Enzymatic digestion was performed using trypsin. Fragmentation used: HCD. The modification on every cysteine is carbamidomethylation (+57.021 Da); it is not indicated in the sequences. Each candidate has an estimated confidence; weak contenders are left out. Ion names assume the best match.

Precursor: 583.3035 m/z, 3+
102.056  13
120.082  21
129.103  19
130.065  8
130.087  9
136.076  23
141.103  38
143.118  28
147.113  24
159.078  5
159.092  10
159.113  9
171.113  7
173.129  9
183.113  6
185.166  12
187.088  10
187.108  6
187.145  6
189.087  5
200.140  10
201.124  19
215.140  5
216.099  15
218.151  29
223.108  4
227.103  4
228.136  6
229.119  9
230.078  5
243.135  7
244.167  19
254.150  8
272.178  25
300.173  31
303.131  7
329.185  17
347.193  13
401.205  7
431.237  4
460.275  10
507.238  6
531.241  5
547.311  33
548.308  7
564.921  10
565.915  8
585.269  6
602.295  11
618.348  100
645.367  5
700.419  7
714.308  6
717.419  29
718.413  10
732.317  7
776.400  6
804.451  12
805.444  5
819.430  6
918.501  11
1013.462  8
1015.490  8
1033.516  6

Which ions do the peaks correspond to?
147.113 (y1 +K) | 218.151 (y2 +A) | 347.193 (y3 +E) | 460.275 (y4 +I) | 547.311 (y5 +S) | 618.348 (y6 +A) | 717.419 (y7 +V) | 804.451 (y8 +S) | 918.501 (y9 +N) | 1033.516 (y10 +D) | 300.173 (b2 +LW) | 602.295 (b5 +STN) | 129.103 (y1-H2O) | 130.087 (y1-NH3) | 200.140 (y2-H2O) | 201.124 (y2-NH3) | 329.185 (y3-H2O) | 585.269 (b5-NH3) | 1013.462 (b9-H2O) | 272.178 (a2) | 143.118 (internal VA-CO) | 159.078 (internal AS) | 159.113 (internal SV-CO) | 171.113 (internal VA) | 187.108 (internal SV) | 189.087 (internal ST) | 215.140 (internal IE-CO) | 216.099 (internal TN) | 228.136 (internal NL) | 229.119 (internal LD) | 230.078 (internal DN) | 243.135 (internal IE) | 303.131 (internal STN) | 401.205 (internal ASIE) | 102.056 (E immonium) | 159.092 (W immonium)

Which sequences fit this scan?
LWSTNLDNSVASIEAK, 99%

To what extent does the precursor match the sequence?
Error +5.6 ppm vs. calculated m/z 583.3002.

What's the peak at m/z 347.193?
At m/z 347.193: y3, corresponding to the last 3 residues (EAK), charge 1+.

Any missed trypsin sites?
Zero.